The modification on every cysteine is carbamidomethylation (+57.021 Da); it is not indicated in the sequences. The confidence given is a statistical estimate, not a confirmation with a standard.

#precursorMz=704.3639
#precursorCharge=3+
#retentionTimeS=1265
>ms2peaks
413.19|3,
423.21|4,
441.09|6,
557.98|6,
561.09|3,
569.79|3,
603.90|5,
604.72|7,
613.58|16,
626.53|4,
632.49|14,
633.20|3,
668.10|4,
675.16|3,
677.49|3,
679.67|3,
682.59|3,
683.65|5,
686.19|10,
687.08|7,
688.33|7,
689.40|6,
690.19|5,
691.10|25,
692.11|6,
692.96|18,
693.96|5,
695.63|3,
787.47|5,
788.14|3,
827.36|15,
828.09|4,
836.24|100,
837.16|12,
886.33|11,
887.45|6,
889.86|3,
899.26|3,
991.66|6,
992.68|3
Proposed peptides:
#1 SESHPPNHPHSQILQTPAK(+6.02)	probable, 90%
Error: +2.2 ppm
Backbone bonds with an ion: 5 of 18
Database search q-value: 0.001
Protein match: Zinc-regulated protein 8 (ZRG8, P40021)
Protein positions: 751-769
Neutral mass: 2110.070 Da
Marked peaks: y9 at 991.66, y11 2+ at 613.58, y14 2+ at 787.47, y15 2+ at 836.24, y17 3+ at 632.49, b4 at 441.09, b8 at 886.33, b4-H2O at 423.21, y15-H2O 2+ or y15-NH3 2+ at 827.36, y9 M+1 at 992.68

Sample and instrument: In terms of species, the sample is from Saccharomyces cerevisiae. The sample: run type: fraction series; material: daughter cells; time: one synchronized cell cycle from virgin G1 cells; fraction: 16. Enzymatic digestion was performed using trypsin. Instrument: LTQ Orbitrap. Fragment m/z values are accurate only to about 0.5.